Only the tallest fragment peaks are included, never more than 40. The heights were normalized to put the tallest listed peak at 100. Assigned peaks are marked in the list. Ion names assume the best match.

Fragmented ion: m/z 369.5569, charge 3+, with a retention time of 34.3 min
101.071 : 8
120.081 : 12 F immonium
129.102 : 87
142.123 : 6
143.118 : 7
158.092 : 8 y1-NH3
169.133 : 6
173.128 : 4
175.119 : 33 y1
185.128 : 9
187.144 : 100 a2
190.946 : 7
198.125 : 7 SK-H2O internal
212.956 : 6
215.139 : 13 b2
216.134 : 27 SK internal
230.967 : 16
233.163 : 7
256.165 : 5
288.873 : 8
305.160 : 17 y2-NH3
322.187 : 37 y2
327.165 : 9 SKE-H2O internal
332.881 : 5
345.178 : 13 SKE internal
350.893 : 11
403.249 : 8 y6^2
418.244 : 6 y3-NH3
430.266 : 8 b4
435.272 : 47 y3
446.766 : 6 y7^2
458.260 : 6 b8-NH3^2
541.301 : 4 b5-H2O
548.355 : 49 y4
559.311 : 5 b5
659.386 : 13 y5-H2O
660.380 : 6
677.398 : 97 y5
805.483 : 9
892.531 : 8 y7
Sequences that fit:
- TLSKEILFR (0.99)
Formula: C51H87N13O14; Precursor mass error: -0.6 ppm; Matched intensity: 72%; Bond coverage: 7 of 8; Neutral mass: 1105.649 Da; Residues the ladder does not order: T1-L2

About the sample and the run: The fragments were produced by HCD. Material: synthetic peptides.